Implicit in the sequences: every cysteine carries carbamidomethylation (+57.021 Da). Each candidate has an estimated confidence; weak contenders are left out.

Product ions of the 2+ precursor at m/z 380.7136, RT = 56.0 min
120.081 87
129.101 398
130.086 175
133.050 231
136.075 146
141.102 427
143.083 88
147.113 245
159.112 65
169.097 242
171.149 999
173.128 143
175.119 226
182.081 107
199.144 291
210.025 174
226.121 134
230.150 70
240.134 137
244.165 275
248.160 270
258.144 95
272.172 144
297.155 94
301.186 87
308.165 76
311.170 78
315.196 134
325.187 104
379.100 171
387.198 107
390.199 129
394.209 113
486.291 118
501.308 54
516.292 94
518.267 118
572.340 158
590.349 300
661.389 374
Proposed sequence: TSATVGPK
Confidence in the match: 0.85
Mods: none | Calculated monoisotopic mass: 759.4127 Da | Mass error: -0.0 ppm | Share of listed intensity explained: 19% | Cleavages seen: 5 of 7 | Observed mass: 759.413 Da | Residues whose order the peaks leave open: T1-S2, T4-V5
Assigned peaks: y1 = 147.113, y2 = 244.165, y3 = 301.186, y5 = 501.308, y6 = 572.340, y1-H2O = 129.101, y1-NH3 = 130.086

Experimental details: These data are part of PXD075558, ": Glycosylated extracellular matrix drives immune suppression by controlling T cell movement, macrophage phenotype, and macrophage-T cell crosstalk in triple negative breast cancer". The material is from Homo sapiens. Proteins were cut into peptides with trypsin. The spectra were recorded on Q Exactive.